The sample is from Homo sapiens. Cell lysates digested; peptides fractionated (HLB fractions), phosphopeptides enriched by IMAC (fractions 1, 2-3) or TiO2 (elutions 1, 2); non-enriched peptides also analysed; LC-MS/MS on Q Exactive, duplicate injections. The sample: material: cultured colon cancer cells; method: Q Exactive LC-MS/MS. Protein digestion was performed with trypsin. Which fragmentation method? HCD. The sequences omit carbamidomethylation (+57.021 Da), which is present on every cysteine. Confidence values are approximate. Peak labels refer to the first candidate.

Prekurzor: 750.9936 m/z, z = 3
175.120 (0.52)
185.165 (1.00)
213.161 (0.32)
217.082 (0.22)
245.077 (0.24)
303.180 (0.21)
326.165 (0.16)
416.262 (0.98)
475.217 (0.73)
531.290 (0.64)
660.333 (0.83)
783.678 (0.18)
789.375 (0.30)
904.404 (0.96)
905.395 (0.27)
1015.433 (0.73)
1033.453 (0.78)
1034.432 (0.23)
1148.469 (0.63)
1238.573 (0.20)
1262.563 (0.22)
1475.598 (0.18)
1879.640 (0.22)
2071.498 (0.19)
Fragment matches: 175.12 y1+ +R | 303.18 y2+ +Q | 416.26 y3+ +L | 531.29 y4+ +D | 660.33 y5+ +E | 789.38 y6+ +E | 904.40 y7+ +D | 1033.45 y8+ +E | 1148.47 y9+ +D | 213.16 b2+ +VL | 1015.43 y8-H2O+ | 185.17 a2+ | 217.08 internal DE-CO | 245.08 internal DE
ID: VLEANDGSGM[Oxidation]LDEDEEDLQR - secure, 99%
Mods: oxidation on M10
Chemical formula: C89H143N25O41S
Calculated mass: 2249.9594 Da
Precursor error: -0.2 ppm
Bonds covered: 10 of 19
Protein: Ataxin-3 (ATXN3, P54252)
Location: 212-231
Protein's organism: Homo sapiens
Precursor neutral mass: 2249.959 Da
Residues whose order the peaks leave open: V1-L2, E3-L11